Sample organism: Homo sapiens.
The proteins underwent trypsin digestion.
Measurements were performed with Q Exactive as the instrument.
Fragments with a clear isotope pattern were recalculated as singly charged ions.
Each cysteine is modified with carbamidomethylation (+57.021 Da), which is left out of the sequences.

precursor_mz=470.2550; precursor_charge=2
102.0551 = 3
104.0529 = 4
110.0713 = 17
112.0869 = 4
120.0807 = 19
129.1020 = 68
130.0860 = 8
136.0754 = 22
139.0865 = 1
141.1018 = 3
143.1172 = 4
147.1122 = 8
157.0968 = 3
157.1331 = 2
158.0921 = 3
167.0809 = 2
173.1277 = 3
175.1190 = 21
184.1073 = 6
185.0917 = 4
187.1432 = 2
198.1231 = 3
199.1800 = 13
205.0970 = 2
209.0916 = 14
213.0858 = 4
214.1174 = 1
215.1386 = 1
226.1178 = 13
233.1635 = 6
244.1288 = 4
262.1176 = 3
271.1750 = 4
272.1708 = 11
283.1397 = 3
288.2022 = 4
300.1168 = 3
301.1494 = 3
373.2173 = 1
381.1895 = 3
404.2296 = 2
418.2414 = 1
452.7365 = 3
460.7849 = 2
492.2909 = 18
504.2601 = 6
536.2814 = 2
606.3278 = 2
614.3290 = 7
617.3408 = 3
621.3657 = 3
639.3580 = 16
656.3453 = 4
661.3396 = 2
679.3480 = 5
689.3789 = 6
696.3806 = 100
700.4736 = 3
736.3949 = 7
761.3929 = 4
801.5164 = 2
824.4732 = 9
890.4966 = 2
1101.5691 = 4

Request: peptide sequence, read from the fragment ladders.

From precursor m/z 470.2550 and charge 2+, the neutral mass comes to 938.495 Da.

The y series is read from the C-terminus and starts from water plus a proton (19.018):
y1 175.1190: +156.1012 = R
y2 288.2022: +113.0832 = L/I
y4 492.2909: +204.0887 = a gap that may be F + G (this step gives no order)
y5 639.3580: +147.0671 = F
y6 696.3806: +57.0226 = G
y7 824.4732: +128.0926 = K
What remains between the final y ion and the whole peptide (MH+)? 115.03 = D

For the b series, read from the N-terminus and start from a proton (1.007):
b2 244.1288: +243.1215 = a gap that may be D + K, or R + S (this step gives no order)
b3 301.1494: +57.0206 = G

These singly charged ions give only part of the sequence: DKGF<gap 204.0887>LR. Read L as L or I.

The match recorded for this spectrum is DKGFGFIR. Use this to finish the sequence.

The gap of 204.0887 is GF, calculated 204.090.
Whole peptide: calculated 938.497 Da, measured 938.495.

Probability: 99%
Explained peaks: R-NH3 immonium at 112.0869, F immonium at 120.0807, y1-NH3 at 158.0921, y1 at 175.1190, internal GF at 205.0970, b2-H2O at 226.1178, b2 at 244.1288, internal GFG at 262.1176, y2-NH3 at 271.1750, b3-H2O at 283.1397, y2 at 288.2022, b3 at 301.1494, y7-NH3(2+) at 404.2296, y3-NH3 at 418.2414, y4 at 492.2909, y5 at 639.3580, y6-NH3 at 679.3480, y6 at 696.3806, y7 at 824.4732